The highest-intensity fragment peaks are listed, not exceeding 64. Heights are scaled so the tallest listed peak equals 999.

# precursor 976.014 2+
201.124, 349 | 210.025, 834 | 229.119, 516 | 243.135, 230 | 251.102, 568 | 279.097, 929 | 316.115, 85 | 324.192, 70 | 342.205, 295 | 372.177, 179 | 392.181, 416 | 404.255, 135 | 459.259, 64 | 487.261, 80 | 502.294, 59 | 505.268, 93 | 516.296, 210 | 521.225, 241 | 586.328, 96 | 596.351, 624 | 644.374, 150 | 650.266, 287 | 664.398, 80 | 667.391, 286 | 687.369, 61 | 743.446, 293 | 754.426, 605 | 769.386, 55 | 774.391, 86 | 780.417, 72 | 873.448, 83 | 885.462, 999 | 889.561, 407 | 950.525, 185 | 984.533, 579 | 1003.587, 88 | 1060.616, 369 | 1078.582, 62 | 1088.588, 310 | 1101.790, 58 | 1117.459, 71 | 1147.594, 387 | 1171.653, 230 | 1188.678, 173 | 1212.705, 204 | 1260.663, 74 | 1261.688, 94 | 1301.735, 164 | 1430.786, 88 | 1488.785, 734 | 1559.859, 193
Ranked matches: {"DYIEELQGNPKFLSAVK": 0.99}
Calculated monoisotopic mass: 1950.0098 Da
Matched intensity: 37%
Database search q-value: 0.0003
Residues whose order the peaks leave open: D1-Y2, P10-K11, F12-L13, S14-K17
Marked peaks: a2 (251.102), b2 (279.097), IEE internal (372.177), b3 (392.181), y4 (404.255), y9 2+ (502.294), b4 (521.225), y11-NH3 2+ (586.328), PKFLSA internal (644.374), b5 (650.266), y6 (664.398), b13 2+ (774.391), y14 2+ (780.417), y8 (889.561), y9 (1003.587), y10 (1060.616), y11-NH3 (1171.653), y11 (1188.678), y12 (1301.735), y13 (1430.786), y14 (1559.859)

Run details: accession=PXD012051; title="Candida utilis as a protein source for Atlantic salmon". Origin (species): Salmo salar. Sample conditions: material: blood plasma. Digested with trypsin. The spectra were recorded on Q Exactive.